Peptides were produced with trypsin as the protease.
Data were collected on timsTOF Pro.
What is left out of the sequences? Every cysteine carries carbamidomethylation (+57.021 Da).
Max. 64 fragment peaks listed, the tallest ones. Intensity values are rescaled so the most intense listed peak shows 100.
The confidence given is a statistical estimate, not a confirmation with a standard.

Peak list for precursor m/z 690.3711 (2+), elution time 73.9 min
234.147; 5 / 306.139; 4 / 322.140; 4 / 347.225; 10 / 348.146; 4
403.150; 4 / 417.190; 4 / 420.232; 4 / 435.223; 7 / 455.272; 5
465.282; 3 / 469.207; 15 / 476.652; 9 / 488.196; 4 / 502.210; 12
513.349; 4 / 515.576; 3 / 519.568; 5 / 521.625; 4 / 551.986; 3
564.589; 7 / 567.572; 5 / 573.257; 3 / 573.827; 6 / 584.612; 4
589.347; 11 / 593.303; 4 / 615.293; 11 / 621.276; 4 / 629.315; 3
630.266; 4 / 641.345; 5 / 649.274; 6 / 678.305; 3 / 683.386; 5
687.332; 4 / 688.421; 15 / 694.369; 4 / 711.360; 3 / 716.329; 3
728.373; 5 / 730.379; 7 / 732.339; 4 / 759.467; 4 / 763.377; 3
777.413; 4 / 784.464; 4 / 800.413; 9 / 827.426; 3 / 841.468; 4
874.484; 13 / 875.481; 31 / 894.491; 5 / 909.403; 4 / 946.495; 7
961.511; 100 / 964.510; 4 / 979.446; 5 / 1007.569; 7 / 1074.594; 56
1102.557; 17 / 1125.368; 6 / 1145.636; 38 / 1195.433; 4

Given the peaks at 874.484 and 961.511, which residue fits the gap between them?
The step is 87.027; serine (S) has residue mass 87.032 and matches it.

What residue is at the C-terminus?
K, that is, lysine.

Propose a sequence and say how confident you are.
AYAISDAVEILSK
Match confidence: almost certain
Other possibilities: none found

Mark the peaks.
961.511 -> y9 | 1074.594 -> y10 | 1145.636 -> y11 | 688.421 -> y6 | 874.484 -> y8 | 589.347 -> y5 | 347.225 -> y3 | 435.223 -> YAIS internal | 234.147 -> y2 | 621.276 -> b6 | 759.467 -> y7 | 306.139 -> b3

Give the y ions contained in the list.
y2, y3, y5, y6, y7, y8, y9, y10 and y11.

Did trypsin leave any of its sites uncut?
None present.

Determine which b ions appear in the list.
b3 and b6.